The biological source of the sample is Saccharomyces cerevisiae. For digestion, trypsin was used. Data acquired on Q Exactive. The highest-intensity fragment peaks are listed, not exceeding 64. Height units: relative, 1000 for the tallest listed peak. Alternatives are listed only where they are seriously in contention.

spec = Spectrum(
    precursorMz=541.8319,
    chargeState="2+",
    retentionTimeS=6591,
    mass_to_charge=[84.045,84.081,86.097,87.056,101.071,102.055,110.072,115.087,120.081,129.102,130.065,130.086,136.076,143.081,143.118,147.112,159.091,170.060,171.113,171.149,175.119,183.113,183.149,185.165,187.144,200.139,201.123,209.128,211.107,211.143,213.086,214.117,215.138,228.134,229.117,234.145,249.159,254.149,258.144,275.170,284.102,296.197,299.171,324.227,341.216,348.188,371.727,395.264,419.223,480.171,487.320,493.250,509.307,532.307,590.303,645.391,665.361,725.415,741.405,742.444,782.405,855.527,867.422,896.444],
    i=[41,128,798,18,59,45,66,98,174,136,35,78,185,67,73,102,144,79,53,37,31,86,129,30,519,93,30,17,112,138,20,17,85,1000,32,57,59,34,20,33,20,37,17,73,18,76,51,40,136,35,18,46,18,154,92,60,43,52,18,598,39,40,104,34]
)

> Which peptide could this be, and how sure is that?
* LNIPIIANSK - secure

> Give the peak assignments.
ion	m/z
b2+	228.134
imm L/I	86.097
y7+	742.444
y5+	532.307
internal IP	211.143
y4+	419.223
y1-H2O+	129.102
internal IP-CO	183.149
imm K-NH3	84.081
b2-NH3+	211.107
y1+	147.112
a2+	200.139
y1-NH3+	130.086
y3+	348.188
internal IPI	324.227
y6+	645.391
y2+	234.145
y7-NH3+	725.415
y7++	371.727
y8+	855.527
internal PIIA	395.264
y5-NH3++	258.144
b3+	341.216
internal PIIAN	509.307
imm N	87.056
internal IAN	299.171

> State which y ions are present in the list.
y1, y2, y3, y4, y5, y6, y7 and y8.

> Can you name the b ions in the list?
b2 and b3.